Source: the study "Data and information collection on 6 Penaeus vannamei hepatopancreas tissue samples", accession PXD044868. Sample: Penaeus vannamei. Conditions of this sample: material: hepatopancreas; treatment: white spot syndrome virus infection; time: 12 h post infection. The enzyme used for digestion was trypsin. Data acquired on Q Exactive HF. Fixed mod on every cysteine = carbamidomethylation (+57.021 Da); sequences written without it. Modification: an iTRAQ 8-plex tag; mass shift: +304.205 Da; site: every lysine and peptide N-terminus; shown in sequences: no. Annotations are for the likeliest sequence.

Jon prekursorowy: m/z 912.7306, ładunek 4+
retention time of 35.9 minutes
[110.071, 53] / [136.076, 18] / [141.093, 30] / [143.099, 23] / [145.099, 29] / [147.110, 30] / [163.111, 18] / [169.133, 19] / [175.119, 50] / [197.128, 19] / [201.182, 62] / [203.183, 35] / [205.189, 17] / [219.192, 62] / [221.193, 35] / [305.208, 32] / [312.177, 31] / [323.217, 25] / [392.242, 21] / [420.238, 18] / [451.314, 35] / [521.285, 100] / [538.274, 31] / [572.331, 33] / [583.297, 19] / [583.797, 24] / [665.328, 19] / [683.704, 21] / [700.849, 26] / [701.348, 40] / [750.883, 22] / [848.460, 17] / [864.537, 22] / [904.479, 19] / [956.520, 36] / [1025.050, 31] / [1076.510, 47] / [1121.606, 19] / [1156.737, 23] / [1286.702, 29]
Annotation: y1 +R at 175.119; y2 +H at 312.177; y4 +PE at 538.274; y14^2 at 956.520; y15^2 +H at 1025.050; y15^3 at 683.704; y20^2 at 1286.702; b2 +TD at 521.285; b7 at 1076.510; Imm-H at 110.071
Proposed sequence: TDPNQSEPVVVEHGLEFSGTHLKPEHR (probable, 90%)
Molecular formula: C146[13C]14H251N45[15N]2O50
Theoretical neutral mass: 3646.8953 Da
Bond coverage: 7 of 26
Order not shown by the fragments: T1-D2, P3-E7, P8-E12, G14-K23, P24-E25